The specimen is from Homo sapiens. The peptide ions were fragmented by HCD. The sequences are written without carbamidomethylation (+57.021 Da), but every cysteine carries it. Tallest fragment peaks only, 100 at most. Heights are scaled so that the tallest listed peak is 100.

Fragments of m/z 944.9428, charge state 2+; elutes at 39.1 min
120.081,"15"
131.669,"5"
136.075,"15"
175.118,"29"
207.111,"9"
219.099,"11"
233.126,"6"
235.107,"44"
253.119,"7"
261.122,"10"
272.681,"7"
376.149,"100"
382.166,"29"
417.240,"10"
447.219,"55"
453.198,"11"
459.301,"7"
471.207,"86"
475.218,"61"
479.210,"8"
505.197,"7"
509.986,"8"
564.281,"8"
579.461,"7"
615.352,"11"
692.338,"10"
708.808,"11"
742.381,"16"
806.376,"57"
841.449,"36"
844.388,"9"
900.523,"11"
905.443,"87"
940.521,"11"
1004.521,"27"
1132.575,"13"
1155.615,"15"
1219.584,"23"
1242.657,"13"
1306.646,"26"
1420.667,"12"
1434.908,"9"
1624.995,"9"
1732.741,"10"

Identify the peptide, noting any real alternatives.
YAFSNSSQVVNQM(ox)LER
Confidence in the match: 99%
Other possibilities: -

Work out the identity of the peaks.
- 905.44: y7+
- 806.38: y6+
- 235.11: b2+
- 841.45: y7-CH4SO+
- 175.12: y1+
- 1004.52: y8+
- 1306.65: y11+
- 742.38: y6-CH4SO+
- 1155.62: y10-CH4SO+
- 136.08: immonium Y
- 120.08: immonium F
- 1132.58: y9+
- 1420.67: y12+
- 940.52: y8-CH4SO+
- 692.34: y5+
- 417.24: y3+
- 207.11: a2+
- 564.28: y4+

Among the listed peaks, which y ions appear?
y1, y3, y4, y5, y6, y7, y8, y9, y11 and y12.

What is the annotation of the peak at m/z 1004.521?
Identity of m/z 1004.521: y8+ - the last 8 residues (VVNQMLER), charge 1+.

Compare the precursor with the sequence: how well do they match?
From the calculated m/z, 944.9465, an error of -3.9 ppm follows.

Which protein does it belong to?
Aldehyde dehydrogenase family 3 member B2 (ALDH3B2, P48448), residues 284 to 299.